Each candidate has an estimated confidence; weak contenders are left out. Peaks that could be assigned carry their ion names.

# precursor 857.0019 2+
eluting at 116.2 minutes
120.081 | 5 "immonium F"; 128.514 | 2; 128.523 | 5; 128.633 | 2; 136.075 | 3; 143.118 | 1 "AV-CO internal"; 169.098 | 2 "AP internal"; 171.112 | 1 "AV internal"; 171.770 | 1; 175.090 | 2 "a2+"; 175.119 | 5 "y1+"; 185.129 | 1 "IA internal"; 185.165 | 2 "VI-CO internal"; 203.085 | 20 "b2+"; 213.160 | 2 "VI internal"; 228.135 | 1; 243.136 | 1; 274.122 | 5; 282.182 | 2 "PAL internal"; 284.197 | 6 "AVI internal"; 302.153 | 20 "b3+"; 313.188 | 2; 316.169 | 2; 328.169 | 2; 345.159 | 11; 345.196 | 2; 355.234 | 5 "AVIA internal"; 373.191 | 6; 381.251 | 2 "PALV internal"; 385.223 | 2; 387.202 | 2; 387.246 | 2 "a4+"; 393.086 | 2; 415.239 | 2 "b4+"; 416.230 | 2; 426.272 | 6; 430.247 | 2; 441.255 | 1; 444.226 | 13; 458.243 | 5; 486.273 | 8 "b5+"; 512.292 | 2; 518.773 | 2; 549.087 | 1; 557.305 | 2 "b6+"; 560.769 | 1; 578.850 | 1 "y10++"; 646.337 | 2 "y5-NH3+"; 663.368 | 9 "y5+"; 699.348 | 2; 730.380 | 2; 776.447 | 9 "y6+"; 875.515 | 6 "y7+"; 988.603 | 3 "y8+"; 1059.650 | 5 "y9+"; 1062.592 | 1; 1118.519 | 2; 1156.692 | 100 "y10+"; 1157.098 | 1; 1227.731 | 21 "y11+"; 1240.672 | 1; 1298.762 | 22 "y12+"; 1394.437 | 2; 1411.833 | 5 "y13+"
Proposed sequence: MAVIAAPALVLPFMIR (0.99)
Modified residues: none | Calculated monoisotopic mass: 1711.9881 Da | Share of listed intensity explained: 74% | Protein match: TRAP C4-dicarboxylate transport system permease DctM subunit (Pden_4816, A1BBI3) | Species: Paracoccus denitrificans | Neutral mass: 1711.989 Da | Order not fixed by the main ion series: M1-A2, P12-I15

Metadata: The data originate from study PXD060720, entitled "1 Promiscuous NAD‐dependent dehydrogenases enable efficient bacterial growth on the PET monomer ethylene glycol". Taxonomy: Paracoccus denitrificans SD1. Conditions of this sample: material: cells. Digestion enzyme: trypsin. MS/MS on Orbitrap Exploris 480, fragmentation by HCD.